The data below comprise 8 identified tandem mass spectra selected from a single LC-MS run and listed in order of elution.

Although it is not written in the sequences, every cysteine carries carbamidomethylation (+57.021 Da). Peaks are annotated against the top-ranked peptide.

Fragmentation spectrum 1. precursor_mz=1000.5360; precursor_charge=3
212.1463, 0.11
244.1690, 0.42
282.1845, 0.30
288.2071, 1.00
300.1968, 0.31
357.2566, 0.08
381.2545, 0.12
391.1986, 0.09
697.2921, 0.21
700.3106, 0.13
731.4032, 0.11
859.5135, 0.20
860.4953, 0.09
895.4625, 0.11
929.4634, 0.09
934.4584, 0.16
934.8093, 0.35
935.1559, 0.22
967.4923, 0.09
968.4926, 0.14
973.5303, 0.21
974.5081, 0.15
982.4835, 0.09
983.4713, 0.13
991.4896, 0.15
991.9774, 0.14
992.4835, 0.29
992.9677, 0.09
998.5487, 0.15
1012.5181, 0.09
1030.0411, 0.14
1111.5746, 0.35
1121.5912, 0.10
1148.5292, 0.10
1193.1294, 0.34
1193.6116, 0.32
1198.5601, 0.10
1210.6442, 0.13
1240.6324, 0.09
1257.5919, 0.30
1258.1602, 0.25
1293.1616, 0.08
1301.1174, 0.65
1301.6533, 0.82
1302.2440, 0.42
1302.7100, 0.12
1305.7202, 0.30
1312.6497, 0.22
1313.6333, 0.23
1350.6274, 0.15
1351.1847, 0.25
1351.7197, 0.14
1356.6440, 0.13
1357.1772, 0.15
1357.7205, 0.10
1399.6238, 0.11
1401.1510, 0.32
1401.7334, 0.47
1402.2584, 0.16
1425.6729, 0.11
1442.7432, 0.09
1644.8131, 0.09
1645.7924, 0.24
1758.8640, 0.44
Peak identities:
mz,ion
288.2071,y2
731.4032,y6
859.5135,y7
974.5081,y8
1121.5912,y9
895.4625,y15++
1030.0411,y17++
1111.5746,y18++
1193.1294,y19++
967.4923,y24+++
300.1968,b3
1210.6442,b10
282.1845,b3-H2O
381.2545,b4-H2O
1193.6116,b10-NH3
391.1986,internal FDK
Peptide call: VVTVSEYYLRPVSQQEFDKNTLDLR (confidence 90%)
Precursor error: +15.4 ppm
Cleavages seen: 11 of 24
Species: Homo sapiens
Precursor neutral mass: 2998.586 Da

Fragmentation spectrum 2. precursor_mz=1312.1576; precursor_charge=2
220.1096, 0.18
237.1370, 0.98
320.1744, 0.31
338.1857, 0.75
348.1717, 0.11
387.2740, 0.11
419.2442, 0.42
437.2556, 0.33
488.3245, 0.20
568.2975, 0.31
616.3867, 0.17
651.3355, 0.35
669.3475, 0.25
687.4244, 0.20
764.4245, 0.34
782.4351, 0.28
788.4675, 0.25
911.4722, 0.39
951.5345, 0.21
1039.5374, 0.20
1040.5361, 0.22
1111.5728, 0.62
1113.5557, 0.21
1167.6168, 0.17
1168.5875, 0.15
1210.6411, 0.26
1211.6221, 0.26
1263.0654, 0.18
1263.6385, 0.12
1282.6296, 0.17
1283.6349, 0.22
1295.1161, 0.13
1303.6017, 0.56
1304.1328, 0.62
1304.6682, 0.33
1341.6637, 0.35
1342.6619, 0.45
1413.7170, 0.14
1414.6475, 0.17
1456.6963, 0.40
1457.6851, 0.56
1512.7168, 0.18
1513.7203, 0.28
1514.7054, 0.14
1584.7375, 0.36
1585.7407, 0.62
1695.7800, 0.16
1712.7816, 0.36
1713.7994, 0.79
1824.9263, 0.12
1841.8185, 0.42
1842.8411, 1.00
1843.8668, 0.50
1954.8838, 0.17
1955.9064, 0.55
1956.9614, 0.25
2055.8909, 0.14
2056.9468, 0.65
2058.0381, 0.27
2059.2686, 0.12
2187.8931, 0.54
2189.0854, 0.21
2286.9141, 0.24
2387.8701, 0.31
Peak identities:
mz,ion
387.2740,y3
488.3245,y4
616.3867,y5
687.4244,y6
788.4675,y7
951.5345,y8
1111.5728,y9
1210.6411,y10
1341.6637,y11
1456.6963,y12
1584.7375,y13
237.1370,b2
338.1857,b3
437.2556,b4
568.2975,b5
669.3475,b6
782.4351,b7
911.4722,b8
1039.5374,b9
1167.6168,b10
1282.6296,b11
1512.7168,b13
1695.7800,y14-NH3
320.1744,b3-H2O
419.2442,b4-H2O
651.3355,b6-H2O
764.4245,b7-H2O
1040.5361,b9 13C
1283.6349,b11 13C
1342.6619,y11 13C
1513.7203,b13 13C
1585.7407,y13 13C
Peptide call: VHTVMTLEQQDMVCYTAQTLVR (confidence 99%)
Precursor error: +15.3 ppm
Cleavages seen: 18 of 21
Species: Homo sapiens
Precursor neutral mass: 2622.301 Da

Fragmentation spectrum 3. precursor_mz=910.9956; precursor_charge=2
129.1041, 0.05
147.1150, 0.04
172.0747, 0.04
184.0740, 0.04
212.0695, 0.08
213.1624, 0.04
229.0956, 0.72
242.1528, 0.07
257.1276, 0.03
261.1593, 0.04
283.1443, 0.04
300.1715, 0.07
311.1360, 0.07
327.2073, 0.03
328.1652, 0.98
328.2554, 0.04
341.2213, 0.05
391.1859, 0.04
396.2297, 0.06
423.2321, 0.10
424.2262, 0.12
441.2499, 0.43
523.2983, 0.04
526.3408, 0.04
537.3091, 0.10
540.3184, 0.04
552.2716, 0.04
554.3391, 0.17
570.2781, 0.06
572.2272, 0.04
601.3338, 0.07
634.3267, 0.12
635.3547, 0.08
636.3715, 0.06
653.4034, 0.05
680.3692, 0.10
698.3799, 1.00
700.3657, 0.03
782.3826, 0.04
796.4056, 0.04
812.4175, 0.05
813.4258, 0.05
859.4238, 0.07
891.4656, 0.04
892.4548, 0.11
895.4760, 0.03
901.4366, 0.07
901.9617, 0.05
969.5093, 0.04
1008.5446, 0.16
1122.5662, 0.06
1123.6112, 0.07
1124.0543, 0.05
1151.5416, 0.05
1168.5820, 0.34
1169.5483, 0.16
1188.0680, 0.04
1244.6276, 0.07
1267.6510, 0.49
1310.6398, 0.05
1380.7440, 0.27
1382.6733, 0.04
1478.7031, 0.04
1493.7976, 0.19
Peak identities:
mz,ion
147.1150,y1
391.1859,y3
601.3338,y5
698.3799,y6
812.4175,y7
1008.5446,y9
1168.5820,y10
1267.6510,y11
634.3267,y11++
1380.7440,y12
1493.7976,y13
229.0956,b2
328.1652,b3
441.2499,b4
554.3391,b5
653.4034,b6
813.4258,b7
1123.6112,b10
129.1041,y1-H2O
680.3692,y6-H2O
891.4656,y8-H2O
892.4548,y8-NH3
1151.5416,y10-NH3
212.0695,b2-NH3
311.1360,b3-NH3
424.2262,b4-NH3
537.3091,b5-NH3
636.3715,b6-NH3
796.4056,b7-NH3
895.4760,b8-NH3
300.1715,a3
526.3408,a5
213.1624,internal VL
327.2073,internal NVL
552.2716,internal PPIDE
Peptide call: NNVLIVCVPNPPIDEK (confidence 99%)
Precursor error: +14.5 ppm
Cleavages seen: 11 of 15
Species: Homo sapiens
Precursor neutral mass: 1819.977 Da

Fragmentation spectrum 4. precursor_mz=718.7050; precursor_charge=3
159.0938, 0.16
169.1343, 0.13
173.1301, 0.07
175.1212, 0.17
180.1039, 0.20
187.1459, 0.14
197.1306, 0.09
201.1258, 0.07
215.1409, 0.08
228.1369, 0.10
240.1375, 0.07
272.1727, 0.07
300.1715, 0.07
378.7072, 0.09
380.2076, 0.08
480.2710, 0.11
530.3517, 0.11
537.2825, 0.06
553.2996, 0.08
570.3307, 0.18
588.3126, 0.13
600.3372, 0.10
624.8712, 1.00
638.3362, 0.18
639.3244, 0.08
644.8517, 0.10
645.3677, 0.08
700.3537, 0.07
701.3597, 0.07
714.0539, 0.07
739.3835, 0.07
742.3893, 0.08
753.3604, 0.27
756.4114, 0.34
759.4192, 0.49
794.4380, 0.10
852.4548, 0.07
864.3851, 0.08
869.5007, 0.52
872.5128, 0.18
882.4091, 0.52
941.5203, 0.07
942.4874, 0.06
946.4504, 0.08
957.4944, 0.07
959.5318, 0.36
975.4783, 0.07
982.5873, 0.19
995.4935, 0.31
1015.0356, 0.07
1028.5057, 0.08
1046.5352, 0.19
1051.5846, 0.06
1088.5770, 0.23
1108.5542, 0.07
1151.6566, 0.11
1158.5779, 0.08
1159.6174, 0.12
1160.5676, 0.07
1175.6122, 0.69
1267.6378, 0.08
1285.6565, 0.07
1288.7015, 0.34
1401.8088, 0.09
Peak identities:
mz,ion
175.1212,y1
537.2825,y4
638.3362,y5
753.3604,y6
882.4091,y7
995.4935,y8
1108.5542,y9
975.4783,b9
1046.5352,b10
1159.6174,b11
701.3597,b13++
864.3851,y7-H2O
240.1375,b2-H2O
957.4944,b9-H2O
1028.5057,b10-H2O
Peptide call: EKPSFELSGALLEDTNTFR (confidence 90%)
Precursor error: +13.5 ppm
Cleavages seen: 8 of 18
Species: Homo sapiens
Precursor neutral mass: 2153.093 Da

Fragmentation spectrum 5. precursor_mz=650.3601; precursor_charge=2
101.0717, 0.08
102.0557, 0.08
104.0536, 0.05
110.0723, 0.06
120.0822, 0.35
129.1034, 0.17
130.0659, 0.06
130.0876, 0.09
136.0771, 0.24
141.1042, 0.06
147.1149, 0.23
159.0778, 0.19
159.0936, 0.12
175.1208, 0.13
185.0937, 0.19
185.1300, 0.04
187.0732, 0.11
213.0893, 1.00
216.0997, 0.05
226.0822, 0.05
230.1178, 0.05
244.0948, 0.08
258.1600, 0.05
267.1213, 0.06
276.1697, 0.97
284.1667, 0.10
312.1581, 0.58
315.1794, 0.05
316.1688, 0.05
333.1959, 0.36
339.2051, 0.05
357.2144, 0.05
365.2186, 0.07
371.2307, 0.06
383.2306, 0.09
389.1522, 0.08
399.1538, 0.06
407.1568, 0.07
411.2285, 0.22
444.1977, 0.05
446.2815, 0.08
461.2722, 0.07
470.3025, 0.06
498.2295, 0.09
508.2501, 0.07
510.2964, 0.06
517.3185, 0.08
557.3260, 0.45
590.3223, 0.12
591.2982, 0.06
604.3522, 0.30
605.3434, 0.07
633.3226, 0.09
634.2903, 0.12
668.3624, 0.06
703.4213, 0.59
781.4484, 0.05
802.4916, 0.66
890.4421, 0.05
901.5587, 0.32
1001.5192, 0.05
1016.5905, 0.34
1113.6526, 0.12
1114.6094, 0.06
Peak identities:
mz,ion
147.1149,y1
333.1959,y2
446.2815,y3
517.3185,y4
604.3522,y5
703.4213,y6
802.4916,y7
901.5587,y8
1016.5905,y9
1113.6526,y10
557.3260,y10++
187.0732,b2
399.1538,b4
498.2295,b5
129.1034,y1-H2O
130.0876,y1-NH3
316.1688,y2-NH3
159.0778,a2
312.1581,internal PDV
357.2144,internal VVSA
371.2307,internal VSAI
411.2285,internal PDVV
510.2964,internal PDVVV
159.0936,imm W
Peptide call: DAPDVVVSAIWK (confidence 99%)
Precursor error: +14.3 ppm
Cleavages seen: 10 of 11
Species: Homo sapiens
Precursor neutral mass: 1298.706 Da

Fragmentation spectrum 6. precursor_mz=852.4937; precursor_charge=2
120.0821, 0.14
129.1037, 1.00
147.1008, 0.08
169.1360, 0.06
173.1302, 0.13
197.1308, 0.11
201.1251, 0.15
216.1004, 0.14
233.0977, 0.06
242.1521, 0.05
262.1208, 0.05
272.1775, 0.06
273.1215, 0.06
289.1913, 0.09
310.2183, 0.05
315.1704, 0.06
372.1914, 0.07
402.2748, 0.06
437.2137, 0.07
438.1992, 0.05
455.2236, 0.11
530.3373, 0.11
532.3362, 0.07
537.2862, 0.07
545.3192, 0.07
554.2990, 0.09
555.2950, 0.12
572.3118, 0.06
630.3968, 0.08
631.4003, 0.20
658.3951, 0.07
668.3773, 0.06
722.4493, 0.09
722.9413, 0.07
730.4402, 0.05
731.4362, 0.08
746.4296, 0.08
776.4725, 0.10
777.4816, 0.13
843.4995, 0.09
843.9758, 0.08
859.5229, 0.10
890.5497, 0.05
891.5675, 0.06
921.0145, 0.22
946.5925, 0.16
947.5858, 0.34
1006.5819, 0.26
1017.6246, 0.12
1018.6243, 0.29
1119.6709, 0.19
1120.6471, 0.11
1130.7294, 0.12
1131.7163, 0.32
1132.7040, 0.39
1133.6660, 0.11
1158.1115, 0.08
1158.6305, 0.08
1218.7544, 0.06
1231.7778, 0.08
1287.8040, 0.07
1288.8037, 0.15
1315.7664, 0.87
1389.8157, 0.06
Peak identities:
mz,ion
272.1775,y2
532.3362,y4
631.4003,y5
746.4296,y6
859.5229,y7
1006.5819,y8
1119.6709,y9
1218.7544,y10
658.3951,y11++
722.4493,y12++
537.2862,b9++
233.0977,a2
843.9758,p-NH3++
310.2183,internal PVI
120.0821,imm F
Peptide call: EMKPVIFLDVFLPR (confidence 90%)
Precursor error: +14.6 ppm
Cleavages seen: 10 of 13
Species: Homo sapiens
Precursor neutral mass: 1702.973 Da

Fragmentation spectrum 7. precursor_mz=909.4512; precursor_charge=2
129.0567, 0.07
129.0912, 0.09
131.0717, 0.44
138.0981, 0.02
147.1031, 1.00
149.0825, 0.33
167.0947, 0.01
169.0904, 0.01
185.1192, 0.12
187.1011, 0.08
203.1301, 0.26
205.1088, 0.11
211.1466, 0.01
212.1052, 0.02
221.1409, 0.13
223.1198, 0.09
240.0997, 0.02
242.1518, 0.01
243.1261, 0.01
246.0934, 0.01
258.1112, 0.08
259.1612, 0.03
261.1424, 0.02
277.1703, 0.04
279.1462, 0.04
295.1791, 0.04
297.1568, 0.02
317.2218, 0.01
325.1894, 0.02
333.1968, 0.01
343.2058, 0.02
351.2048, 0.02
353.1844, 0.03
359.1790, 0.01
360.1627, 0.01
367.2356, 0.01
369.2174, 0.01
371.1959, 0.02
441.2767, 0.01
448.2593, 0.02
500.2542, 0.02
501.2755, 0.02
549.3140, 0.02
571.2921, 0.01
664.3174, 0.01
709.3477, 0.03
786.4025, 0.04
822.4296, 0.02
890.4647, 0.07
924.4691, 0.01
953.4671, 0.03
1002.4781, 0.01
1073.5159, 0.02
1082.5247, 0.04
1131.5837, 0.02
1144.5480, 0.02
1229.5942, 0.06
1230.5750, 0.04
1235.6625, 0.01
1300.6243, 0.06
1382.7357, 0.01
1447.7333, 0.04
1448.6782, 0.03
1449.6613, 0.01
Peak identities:
mz,ion
317.2218,y3
448.2593,y4
549.3140,y5
709.3477,y6
822.4296,y7
953.4671,y8
1082.5247,y9
1229.5942,y10
1300.6243,y11
258.1112,b3
371.1959,b4
240.0997,b3-H2O
353.1844,b4-H2O
500.2542,b5-H2O
571.2921,b6-H2O
Peptide call: EGALFAFEMLCTMLGK (confidence 90%)
Precursor error: +17.4 ppm
Cleavages seen: 11 of 15
Species: Homo sapiens
Precursor neutral mass: 1816.888 Da

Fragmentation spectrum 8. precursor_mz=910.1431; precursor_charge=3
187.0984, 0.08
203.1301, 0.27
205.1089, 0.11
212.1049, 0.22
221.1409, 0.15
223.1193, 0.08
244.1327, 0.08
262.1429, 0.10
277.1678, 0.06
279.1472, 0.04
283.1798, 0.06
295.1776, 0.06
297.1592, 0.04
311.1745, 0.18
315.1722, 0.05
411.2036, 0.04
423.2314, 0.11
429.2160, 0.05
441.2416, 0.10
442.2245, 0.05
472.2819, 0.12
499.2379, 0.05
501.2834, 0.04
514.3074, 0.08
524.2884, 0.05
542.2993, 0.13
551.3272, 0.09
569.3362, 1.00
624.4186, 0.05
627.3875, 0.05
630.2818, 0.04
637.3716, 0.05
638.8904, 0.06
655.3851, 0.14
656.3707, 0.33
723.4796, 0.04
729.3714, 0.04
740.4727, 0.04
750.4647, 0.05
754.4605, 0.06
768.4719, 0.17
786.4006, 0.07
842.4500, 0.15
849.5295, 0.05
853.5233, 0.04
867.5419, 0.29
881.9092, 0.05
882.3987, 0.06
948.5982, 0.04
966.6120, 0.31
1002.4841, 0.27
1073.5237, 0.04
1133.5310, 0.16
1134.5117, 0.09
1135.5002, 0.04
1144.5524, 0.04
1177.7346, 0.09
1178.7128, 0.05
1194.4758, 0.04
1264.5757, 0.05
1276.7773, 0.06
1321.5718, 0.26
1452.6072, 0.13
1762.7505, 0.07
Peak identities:
mz,ion
262.1429,y2
472.2819,y4
569.3362,y5
656.3707,y6
842.4500,y7
1002.4841,y8
1133.5310,y9
1264.5757,y10
881.9092,y15++
244.1327,b3
315.1722,b4
429.2160,b6
542.2993,b7
655.3851,b8
768.4719,b9
867.5419,b10
966.6120,b11
1276.7773,b14
551.3272,y5-H2O
297.1592,b4-H2O
411.2036,b6-H2O
524.2884,b7-H2O
637.3716,b8-H2O
750.4647,b9-H2O
849.5295,b10-H2O
948.5982,b11-H2O
514.3074,a7
627.3875,a8
740.4727,a9
212.1049,internal PN
311.1745,internal VPN
423.2314,internal PPLD
499.2379,internal PNVMG
630.2818,internal PNVMGM
Peptide call: SGVAGGILLVVPNVMGMMCWSPPLDK (confidence 99%)
Precursor error: +16.6 ppm
Cleavages seen: 17 of 25
Species: Homo sapiens
Precursor neutral mass: 2727.407 Da

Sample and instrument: organism=Homo sapiens. Experimental condition: strain: HK-2; material: cells. Digested with trypsin. How were the spectra acquired? On Q Exactive, using HCD.